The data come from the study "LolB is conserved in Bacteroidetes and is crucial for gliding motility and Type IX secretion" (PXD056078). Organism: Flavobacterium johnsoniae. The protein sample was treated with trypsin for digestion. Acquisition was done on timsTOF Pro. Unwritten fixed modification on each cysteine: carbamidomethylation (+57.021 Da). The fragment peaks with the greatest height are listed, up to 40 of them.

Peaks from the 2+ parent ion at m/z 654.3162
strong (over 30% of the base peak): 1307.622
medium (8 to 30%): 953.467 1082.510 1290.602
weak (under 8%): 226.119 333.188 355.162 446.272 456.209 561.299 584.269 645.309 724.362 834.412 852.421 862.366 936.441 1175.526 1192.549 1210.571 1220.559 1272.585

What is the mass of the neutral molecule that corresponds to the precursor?
Applying (m/z − 1.00728) × 2 yields 1306.618 Da.

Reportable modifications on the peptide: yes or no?
No, none to report.

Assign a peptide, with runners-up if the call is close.
PQETQYDLTGR, probability 99%

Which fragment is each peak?
226.119 is b2, 333.188 is y3, 355.162 is b3, 446.272 is y4, 456.209 is b4, 561.299 is y5, 584.269 is b5, 645.309 is precursor-H2O++, 724.362 is y6, 834.412 is y7-H2O, 852.421 is y7, 862.366 is b7, 936.441 is y8-NH3, 953.467 is y8, 1082.510 is y9, 1192.549 is y10-H2O, 1210.571 is y10, 1307.622 is precursor

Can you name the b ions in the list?
b2, b3, b4, b5 and b7.

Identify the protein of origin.
RagB/SusD domain protein (Fjoh_0404, A5FMX2), residues 75 to 85.